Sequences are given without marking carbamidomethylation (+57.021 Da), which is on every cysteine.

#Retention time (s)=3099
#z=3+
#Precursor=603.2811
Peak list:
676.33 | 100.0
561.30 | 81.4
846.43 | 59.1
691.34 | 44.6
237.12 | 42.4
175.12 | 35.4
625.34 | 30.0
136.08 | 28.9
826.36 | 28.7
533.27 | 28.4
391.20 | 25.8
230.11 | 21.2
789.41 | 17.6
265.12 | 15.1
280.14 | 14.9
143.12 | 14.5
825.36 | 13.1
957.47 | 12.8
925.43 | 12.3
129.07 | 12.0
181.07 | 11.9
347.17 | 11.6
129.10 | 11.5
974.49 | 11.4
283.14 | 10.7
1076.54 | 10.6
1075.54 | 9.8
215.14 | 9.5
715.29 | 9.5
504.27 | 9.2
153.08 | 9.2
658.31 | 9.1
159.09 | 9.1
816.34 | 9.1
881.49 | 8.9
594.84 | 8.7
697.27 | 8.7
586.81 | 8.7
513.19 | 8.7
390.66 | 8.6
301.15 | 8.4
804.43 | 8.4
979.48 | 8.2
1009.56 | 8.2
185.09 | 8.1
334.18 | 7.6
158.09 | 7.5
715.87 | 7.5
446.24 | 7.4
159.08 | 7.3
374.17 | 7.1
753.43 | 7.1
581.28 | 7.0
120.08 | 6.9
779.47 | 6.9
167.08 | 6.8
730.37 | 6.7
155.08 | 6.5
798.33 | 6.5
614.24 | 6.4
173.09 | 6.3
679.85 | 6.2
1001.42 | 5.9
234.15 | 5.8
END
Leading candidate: AGTDGETTTQGLDGLSER, secure
Modified residues: none; Intensity explained: 48%; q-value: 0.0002; Species: Homo sapiens; Peptide ends: one end was not made by the enzyme
Annotation:
ion	m/z
b(2)	129.07
y(1)-NH3	158.09
internal-GT	159.08
y(1)	175.12
b(3)	230.11
y(3)-NH3	374.17
y(3)	391.20
y(4)	504.27
b(6)-H2O	513.19
y(5)	561.30
b(7)-H2O	614.24
y(6)-H2O	658.31
y(6)	676.33
b(8)-H2O	715.29
y(7)	789.41
b(9)-H2O	816.34
y(8)	846.43
y(9)-NH3	957.47
y(9)	974.49
b(11)-H2O	1001.42
y(10)	1075.54
y(10) isotope	1076.54

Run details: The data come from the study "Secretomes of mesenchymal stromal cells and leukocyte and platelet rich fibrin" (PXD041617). Sample species: Homo sapiens. Experimental condition: material: L-PRF conditioned medium; extract: conditioned medium, 3 kDa ultrafiltration. The peptides come from proteins digested with trypsin. The measurements used LTQ Orbitrap Elite as the mass spectrometer and HCD for fragmentation.